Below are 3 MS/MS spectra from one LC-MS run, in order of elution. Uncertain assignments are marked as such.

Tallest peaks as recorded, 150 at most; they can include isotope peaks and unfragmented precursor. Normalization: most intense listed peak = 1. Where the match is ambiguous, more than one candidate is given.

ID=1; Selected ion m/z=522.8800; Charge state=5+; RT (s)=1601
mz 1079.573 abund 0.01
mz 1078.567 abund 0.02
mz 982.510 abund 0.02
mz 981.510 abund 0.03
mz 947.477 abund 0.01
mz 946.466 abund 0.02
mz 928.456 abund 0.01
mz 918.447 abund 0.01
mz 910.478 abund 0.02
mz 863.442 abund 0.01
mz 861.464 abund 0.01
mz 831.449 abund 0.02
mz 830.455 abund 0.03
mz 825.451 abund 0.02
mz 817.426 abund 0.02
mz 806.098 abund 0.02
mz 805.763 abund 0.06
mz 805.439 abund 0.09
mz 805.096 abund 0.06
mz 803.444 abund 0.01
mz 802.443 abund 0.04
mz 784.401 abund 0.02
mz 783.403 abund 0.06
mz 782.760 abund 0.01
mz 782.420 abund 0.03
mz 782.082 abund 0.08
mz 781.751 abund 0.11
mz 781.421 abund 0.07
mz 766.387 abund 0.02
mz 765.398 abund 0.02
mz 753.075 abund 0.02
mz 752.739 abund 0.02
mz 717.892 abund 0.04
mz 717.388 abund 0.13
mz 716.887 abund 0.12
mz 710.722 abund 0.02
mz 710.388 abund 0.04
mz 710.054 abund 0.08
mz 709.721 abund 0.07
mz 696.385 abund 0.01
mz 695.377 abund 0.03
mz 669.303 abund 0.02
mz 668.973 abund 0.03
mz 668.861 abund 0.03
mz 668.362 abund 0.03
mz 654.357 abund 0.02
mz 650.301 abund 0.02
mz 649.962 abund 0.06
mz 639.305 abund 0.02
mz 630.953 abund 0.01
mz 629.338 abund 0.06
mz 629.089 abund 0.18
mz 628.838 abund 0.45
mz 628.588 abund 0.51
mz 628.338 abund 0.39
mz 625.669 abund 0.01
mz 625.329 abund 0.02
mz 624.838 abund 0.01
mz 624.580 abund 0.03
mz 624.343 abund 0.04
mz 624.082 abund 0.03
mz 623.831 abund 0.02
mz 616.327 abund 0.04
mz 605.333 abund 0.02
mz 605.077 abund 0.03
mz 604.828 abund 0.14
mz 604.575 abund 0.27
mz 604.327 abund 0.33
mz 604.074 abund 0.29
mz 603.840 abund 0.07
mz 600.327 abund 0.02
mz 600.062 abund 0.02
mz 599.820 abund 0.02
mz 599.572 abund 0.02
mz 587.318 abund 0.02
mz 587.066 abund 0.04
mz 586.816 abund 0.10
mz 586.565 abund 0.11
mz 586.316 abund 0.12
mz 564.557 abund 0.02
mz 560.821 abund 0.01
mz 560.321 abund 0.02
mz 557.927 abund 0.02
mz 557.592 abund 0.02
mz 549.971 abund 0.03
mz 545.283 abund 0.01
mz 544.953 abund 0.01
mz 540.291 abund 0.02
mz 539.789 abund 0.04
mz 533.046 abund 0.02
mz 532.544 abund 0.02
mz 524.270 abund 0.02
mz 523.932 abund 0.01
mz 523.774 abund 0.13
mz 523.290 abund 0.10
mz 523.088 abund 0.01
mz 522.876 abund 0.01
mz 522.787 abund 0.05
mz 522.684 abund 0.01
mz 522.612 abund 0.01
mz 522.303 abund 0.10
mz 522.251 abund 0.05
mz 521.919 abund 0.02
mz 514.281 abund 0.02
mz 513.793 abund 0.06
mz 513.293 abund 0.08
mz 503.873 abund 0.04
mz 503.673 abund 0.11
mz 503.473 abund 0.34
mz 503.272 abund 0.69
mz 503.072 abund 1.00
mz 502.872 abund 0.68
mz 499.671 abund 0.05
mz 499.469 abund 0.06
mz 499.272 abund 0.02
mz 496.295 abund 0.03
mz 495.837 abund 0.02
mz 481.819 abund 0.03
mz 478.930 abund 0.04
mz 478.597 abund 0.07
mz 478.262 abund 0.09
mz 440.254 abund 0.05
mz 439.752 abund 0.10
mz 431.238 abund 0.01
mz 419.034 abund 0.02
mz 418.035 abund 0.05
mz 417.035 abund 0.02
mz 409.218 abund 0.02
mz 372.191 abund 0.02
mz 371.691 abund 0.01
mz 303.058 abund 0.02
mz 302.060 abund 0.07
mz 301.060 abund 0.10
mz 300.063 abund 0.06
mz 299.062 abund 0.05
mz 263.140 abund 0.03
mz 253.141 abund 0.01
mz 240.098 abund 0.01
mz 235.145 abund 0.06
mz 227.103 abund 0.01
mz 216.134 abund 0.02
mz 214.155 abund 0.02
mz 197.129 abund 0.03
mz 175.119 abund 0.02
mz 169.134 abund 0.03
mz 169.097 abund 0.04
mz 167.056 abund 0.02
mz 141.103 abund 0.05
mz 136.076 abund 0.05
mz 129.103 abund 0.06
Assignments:
* 175.119 = y1 +R
* 439.752 = y7++
* 496.295 = y8++ +I
* 560.321 = y9++ +Q
* 603.840 = y10++ +S
* 668.362 = y11++ +E
* 716.887 = y12++ +P
* 478.262 = y12+++
* 549.971 = y14+++ +SK
* 709.721 = y18+++
* 752.739 = y19+++ +Q(deam)
* 781.751 = y20+++ +S
* 503.072 = y22^5 +PA
* 197.129 = b2 +VP
* 861.464 = y7-NH3
* 431.238 = y7-NH3++
* 817.426 = b8-NH3
* 409.218 = b8-NH3++
* 946.466 = b9-NH3
* 169.134 = a2
* 440.254 = y7++ iso1
* 478.597 = y12+++ iso1
* 478.930 = y12+++ iso2
* 503.272 = y22^5 iso1
* 503.473 = y22^5 iso2
* 503.673 = y22^5 iso3
* 560.821 = y9++ iso1
* 668.861 = y11++ iso1
* 710.054 = y18+++ iso1
* 710.388 = y18+++ iso2
* 710.722 = y18+++ iso3
* 717.388 = y12++ iso1
* 717.892 = y12++ iso2
* 753.075 = y19+++ iso1
* 782.082 = y20+++ iso1
* 782.420 = y20+++ iso2
* 782.760 = y20+++ iso3
* 947.477 = b9-NH3 iso1
Likeliest peptide: VPASQ(deam)PRPESKPESQIPPQRPQR (0.65); alternatively VPASQPRPESKPESQIPPQRPQR with an M+1 precursor (0.15)
Either deamidation, or the instrument picked a heavier isotope.

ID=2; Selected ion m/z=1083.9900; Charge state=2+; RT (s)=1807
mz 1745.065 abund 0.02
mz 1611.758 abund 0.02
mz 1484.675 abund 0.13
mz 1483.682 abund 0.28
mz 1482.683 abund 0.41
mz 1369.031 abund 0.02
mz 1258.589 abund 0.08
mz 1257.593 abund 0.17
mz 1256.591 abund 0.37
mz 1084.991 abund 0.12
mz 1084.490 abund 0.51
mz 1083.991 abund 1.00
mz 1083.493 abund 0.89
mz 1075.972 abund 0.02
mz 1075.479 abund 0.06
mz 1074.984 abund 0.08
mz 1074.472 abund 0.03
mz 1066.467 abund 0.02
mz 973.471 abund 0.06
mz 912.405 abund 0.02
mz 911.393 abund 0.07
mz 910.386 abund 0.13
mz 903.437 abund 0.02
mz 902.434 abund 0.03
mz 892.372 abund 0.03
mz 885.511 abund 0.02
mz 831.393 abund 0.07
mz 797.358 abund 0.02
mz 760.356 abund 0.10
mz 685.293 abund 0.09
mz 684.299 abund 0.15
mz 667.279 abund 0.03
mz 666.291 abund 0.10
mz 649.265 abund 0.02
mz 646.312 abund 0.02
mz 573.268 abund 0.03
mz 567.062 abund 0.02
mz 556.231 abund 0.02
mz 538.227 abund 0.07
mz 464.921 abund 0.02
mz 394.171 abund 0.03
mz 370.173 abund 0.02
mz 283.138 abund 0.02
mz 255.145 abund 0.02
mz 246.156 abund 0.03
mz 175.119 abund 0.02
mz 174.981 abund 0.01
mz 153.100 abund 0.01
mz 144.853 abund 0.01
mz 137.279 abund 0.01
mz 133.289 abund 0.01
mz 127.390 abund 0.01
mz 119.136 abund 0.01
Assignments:
* 175.119 = y1 +R
* 246.156 = y2 +A
* 646.312 = y6
* 760.356 = y8 +GG
* 831.393 = y9 +A
* 902.434 = y10 +A
* 973.471 = y11 +A
* 1256.591 = y14 +PGE
* 1482.683 = y16 +PE
* 283.138 = b4
* 370.173 = b5 +S
* 556.231 = b7 +GE
* 684.299 = b8 +Q
* 910.386 = b10 +PE
* 797.358 = y17-NH3++
* 538.227 = b7-H2O
* 666.291 = b8-H2O
* 667.279 = b8-NH3
* 892.372 = b10-H2O
* 255.145 = a4
* 1074.472 = prec-H2O++
* 1074.984 = prec-NH3++
* 1083.493 = prec++
* 903.437 = y10 iso1
* 911.393 = b10 iso1
* 1075.479 = prec-NH3++ iso1
* 1075.972 = prec-NH3++ iso2
* 1083.991 = prec++ iso1
* 1084.490 = prec++ iso2
* 1084.991 = prec++ iso3
* 1257.593 = y14 iso1
* 1258.589 = y14 iso2
* 1483.682 = y16 iso1
* 1484.675 = y16 iso2
Likeliest peptide: GPGASGEQPEPGEAAAGGAAEEAR with an M+1 precursor (0.90)

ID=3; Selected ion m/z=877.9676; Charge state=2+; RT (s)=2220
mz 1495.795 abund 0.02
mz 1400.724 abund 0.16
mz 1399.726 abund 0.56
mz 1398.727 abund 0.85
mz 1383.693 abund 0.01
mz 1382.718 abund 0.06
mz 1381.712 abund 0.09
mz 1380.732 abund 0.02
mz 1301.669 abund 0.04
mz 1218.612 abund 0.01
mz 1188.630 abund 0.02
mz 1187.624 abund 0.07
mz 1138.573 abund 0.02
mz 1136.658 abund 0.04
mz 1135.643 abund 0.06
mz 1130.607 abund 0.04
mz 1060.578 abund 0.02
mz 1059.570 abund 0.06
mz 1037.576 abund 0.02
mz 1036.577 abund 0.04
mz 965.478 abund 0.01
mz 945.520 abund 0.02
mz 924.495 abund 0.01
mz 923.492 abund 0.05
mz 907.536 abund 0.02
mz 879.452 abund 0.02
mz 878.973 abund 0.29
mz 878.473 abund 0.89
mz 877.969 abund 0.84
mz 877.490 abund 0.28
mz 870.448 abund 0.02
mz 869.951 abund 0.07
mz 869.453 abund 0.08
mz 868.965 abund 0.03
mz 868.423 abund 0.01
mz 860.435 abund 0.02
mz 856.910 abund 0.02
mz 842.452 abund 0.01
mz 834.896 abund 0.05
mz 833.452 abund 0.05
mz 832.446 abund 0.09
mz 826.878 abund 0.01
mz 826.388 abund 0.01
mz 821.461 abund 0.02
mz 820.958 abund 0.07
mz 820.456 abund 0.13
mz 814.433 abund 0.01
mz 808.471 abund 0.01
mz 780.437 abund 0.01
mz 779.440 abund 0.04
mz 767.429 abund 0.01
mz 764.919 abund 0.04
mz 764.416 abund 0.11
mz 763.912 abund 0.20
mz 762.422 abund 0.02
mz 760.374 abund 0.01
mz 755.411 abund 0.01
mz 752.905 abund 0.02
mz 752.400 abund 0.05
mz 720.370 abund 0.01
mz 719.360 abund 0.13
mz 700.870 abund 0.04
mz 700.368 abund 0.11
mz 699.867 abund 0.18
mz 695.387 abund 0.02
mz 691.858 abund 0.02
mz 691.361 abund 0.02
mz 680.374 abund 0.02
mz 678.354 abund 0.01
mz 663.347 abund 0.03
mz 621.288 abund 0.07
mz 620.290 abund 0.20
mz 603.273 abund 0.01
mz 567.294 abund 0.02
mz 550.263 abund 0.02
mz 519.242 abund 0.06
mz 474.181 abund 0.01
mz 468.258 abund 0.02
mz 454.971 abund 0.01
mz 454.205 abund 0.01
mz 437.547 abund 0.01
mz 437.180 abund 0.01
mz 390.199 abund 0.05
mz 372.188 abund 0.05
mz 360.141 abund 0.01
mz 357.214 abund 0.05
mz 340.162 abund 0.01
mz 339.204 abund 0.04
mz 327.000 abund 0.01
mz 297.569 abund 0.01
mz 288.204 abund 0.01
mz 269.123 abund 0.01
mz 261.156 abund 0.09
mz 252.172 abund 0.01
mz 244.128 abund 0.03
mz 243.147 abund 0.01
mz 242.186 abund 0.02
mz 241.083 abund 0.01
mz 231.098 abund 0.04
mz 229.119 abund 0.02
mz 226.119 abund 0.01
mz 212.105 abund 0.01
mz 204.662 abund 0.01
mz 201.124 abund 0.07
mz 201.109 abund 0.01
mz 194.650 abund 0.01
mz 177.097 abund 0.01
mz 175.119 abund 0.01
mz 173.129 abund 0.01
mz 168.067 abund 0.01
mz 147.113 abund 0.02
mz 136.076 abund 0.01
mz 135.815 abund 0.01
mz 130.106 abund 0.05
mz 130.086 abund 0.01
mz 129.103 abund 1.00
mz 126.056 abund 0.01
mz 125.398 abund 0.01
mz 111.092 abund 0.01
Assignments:
* 147.113 = y1 +K
* 261.156 = y2 +N
* 390.199 = y3 +E
* 519.242 = y4 +E
* 620.290 = y5 +T
* 719.360 = y6 +V
* 832.446 = y7 +L
* 945.520 = y8 +I
* 1059.570 = y9 +N
* 1130.607 = y10 +A
* 1187.624 = y11 +G
* 1301.669 = y12 +N
* 1398.727 = y13 +P
* 699.867 = y13++
* 763.912 = y14++ +K
* 820.456 = y15++ +L
* 229.119 = b2 +DL
* 357.214 = b3 +K
* 923.492 = b9
* 1036.577 = b10 +L
* 1135.643 = b11 +V
* 129.103 = y1-H2O
* 130.086 = y1-NH3
* 243.147 = y2-H2O
* 244.128 = y2-NH3
* 372.188 = y3-H2O
* 814.433 = y7-H2O
* 1381.712 = y13-NH3
* 339.204 = b3-H2O
* 678.354 = b7-H2O
* 201.124 = a2
* 868.965 = prec-H2O++
* 869.453 = prec-NH3++
* 877.969 = prec++
* 212.105 = internal PN
* 231.098 = internal TE
* 242.186 = internal LK
* 269.123 = internal PNG
* 340.162 = internal PNGA
* 360.141 = internal TEE
* 454.205 = internal PNGAN
* 474.181 = internal TEEN
* 130.106 = y1-H2O iso1
* 700.368 = y13++ iso1
* 700.870 = y13++ iso2
* 720.370 = y6 iso1
* 764.416 = y14++ iso1
* 764.919 = y14++ iso2
* 820.958 = y15++ iso1
* 821.461 = y15++ iso2
* 833.452 = y7 iso1
* 869.951 = prec-NH3++ iso1
* 870.448 = prec-NH3++ iso2
* 878.473 = prec++ iso1
* 878.973 = prec++ iso2
* 924.495 = b9 iso1
* 1037.576 = b10 iso1
* 1060.578 = y9 iso1
* 1188.630 = y11 iso1
* 1382.718 = y13-NH3 iso1
* 1399.726 = y13 iso1
* 1400.724 = y13 iso2
Likeliest peptide: DLKPNGANILVTEENK (0.99)

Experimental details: The origin of the sample is Homo sapiens. Peptides were generated by digestion with trypsin. Fragmented by HCD.